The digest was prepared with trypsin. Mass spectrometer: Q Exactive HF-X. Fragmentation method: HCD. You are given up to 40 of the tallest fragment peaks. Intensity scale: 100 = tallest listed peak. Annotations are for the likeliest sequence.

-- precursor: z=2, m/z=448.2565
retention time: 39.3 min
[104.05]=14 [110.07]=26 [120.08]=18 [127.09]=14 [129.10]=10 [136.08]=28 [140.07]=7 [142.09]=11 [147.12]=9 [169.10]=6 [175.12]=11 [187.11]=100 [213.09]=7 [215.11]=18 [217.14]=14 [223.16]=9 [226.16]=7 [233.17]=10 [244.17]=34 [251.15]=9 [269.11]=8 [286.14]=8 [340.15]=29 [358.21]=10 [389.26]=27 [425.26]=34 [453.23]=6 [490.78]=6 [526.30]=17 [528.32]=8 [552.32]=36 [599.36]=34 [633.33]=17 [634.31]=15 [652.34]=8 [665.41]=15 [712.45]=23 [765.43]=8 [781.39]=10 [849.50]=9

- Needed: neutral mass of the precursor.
  (m/z − 1.00728) × 2 = 894.498 Da.

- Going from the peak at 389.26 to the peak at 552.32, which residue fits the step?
  A gap of 163.06 fits tyrosine (Y), residue mass 163.06.

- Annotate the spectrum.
  175.12 → y1+
389.26 → y3+
552.32 → y4+
665.41 → y5+
213.09 → b2-H2O+
136.08 → Y immonium

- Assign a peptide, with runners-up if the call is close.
  - ETLYTIR | near certain, 98%

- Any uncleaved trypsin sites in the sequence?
  There are none.

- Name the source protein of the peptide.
  Zinc metalloprotease (rseP, A0A2X0S747, Brochothrix thermosphacta), residues 51 to 57.

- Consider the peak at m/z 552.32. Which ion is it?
  The m/z 552.32 peak is y4+, meaning the last 4 residues (YTIR), charge 1+.